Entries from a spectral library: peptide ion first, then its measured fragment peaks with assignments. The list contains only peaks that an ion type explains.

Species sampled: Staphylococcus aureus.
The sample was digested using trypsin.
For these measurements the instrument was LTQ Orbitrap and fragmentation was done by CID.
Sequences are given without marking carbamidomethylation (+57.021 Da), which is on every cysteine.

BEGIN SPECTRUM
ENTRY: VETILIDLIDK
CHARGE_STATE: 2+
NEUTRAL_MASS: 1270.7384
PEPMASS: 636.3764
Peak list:
pk 229.119 8 [b2]
pk 262.139 4 [y2]
pk 330.165 3 [b3]
pk 375.224 3 [y3]
pk 425.240 8 [b4-H2O]
pk 443.251 6 [b4]
pk 488.310 3 [y4]
pk 513.315 5 [y9-H2O++]
pk 522.319 5 [y9++]
pk 538.323 8 [b5-H2O]
pk 556.333 10 [b5]
pk 603.335 22 [y5]
pk 627.371 100 [parent-H2O++]
pk 651.409 6 [b6-H2O]
pk 669.417 12 [b6]
pk 716.418 29 [y6]
pk 829.502 39 [y7]
pk 897.524 4 [b8]
pk 942.587 10 [y8]
pk 992.600 4 [b9-H2O]
pk 1010.609 8 [b9]
pk 1043.633 42 [y9]
END SPECTRUM
Match confidence: 99%

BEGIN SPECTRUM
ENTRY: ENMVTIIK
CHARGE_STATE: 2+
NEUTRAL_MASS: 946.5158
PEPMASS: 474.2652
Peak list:
pk 147.113 8 [y1]
pk 187.144 9 [int TI-CO]
pk 215.139 14 [int TI]
pk 226.082 5 [b2-H2O]
pk 242.186 6 [y2-H2O]
pk 244.093 3 [b2]
pk 260.197 44 [y2]
pk 328.224 4 [int TII]
pk 352.723 4 [y6++]
pk 357.123 29 [b3-H2O]
pk 373.281 24 [y3]
pk 375.133 3 [b3]
pk 456.192 100 [b4-H2O]
pk 456.318 2 [y4-H2O]
pk 465.260 67 [parent-H2O++]
pk 557.239 18 [b5-H2O]
pk 573.397 35 [y5]
pk 670.323 8 [b6-H2O]
pk 688.332 1 [b6]
pk 704.437 14 [y6]
pk 783.407 24 [b7-H2O]
pk 801.413 1 [b7]
END SPECTRUM
Match confidence: 95%

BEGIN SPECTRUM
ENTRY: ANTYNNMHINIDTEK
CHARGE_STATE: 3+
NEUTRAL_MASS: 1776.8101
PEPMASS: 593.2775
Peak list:
pk 186.087 6 [b2]
pk 269.124 3 [b3-H2O]
pk 287.135 5 [b3]
pk 377.203 6 [y3]
pk 433.172 2 [b4-NH3]
pk 464.690 5 [b8-H2O++]
pk 485.253 5 [y8++]
pk 521.233 4 [b9-H2O++]
pk 531.584 4 [y13+++]
pk 550.775 7 [y9++]
pk 569.596 4 [y14+++]
pk 587.274 54 [parent-H2O+++]
pk 605.313 2 [y5]
pk 607.795 6 [y10++]
pk 664.816 46 [y11++]
pk 692.309 9 [b12-H2O++]
pk 719.356 6 [y6]
pk 746.348 68 [y12++]
pk 787.866 41 [y13-H2O++]
pk 796.871 100 [y13++]
pk 807.356 2 [b14-H2O++]
pk 832.440 4 [y7]
pk 844.890 4 [y14-H2O++]
pk 845.383 5 [y14-NH3++]
pk 853.898 2 [y14++]
END SPECTRUM
Match confidence: 99%